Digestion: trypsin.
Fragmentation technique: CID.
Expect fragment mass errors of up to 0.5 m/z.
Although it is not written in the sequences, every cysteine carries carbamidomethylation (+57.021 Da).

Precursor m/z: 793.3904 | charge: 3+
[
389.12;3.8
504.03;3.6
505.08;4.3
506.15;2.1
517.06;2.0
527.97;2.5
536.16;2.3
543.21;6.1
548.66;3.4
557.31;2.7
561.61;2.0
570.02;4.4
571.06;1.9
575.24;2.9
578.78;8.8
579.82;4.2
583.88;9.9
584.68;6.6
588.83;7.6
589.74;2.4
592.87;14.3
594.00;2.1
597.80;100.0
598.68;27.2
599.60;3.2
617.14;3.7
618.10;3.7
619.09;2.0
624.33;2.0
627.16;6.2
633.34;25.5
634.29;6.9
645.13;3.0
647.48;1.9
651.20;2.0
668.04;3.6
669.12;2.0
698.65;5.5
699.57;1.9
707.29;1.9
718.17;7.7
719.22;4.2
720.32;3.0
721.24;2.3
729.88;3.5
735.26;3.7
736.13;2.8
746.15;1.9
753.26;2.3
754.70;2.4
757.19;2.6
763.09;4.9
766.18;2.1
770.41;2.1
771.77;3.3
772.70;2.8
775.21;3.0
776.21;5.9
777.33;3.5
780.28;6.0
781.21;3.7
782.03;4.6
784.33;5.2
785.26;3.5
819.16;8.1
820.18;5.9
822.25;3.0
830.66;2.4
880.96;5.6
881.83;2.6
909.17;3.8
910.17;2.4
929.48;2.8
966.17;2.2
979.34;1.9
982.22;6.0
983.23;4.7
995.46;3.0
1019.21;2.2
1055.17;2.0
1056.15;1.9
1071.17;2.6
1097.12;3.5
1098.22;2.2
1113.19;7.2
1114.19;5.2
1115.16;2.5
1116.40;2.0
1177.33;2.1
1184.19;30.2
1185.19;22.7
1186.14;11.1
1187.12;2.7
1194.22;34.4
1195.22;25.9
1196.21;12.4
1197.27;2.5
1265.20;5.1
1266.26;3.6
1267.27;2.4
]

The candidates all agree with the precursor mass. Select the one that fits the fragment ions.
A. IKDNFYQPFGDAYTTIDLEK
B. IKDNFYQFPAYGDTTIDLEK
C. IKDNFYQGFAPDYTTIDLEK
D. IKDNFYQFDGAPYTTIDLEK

The answer is IKDNFYQGFAPDYTTIDLEK, option C. Series b and y, matched ions: 18 for A, 16 for B, 28 for C and 18 for D.

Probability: 99%
Annotation: y4 = 504.03; y5 = 617.14; y6 = 718.17; y7 = 819.16; y8 = 982.22; y10 = 1194.22; y10++ = 597.80; y11++ = 633.34; b5 = 618.10; b7 = 909.17; b8 = 966.17; b9 = 1113.19; b10 = 1184.19; b10++ = 592.87; b10-H2O++ or b10-NH3++ = 583.88; y6 13C = 719.22; b7 13C = 910.17; y8 13C = 983.23; b9 13C = 1114.19; b10 13C = 1185.19; y10 13C = 1195.22